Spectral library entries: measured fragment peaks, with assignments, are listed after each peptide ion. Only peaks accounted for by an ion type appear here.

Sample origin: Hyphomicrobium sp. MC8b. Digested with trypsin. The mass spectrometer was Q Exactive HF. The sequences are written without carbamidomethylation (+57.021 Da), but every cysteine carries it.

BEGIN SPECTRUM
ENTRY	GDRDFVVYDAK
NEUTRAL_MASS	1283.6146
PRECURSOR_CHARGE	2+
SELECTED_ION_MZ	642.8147
101.107:5 immonium K | 112.087:6 immonium R-NH3 | 129.102:100 y1-H2O
130.086:46 y1-NH3 | 136.076:45 immonium Y | 147.113:62 y1
200.139:12 y2-H2O | 201.123:7 y2-NH3 | 218.150:83 y2
279.098:8 internal YD | 333.174:13 y3 | 444.183:13 b4
496.240:7 y4 | 591.251:14 b5 | 662.324:15 a6
690.318:44 b6 | 761.398:31 a7 | 789.388:44 b7
924.451:15 a8 | 952.448:14 b8 | 1067.479:85 b9
END SPECTRUM
Estimated probability: 0.99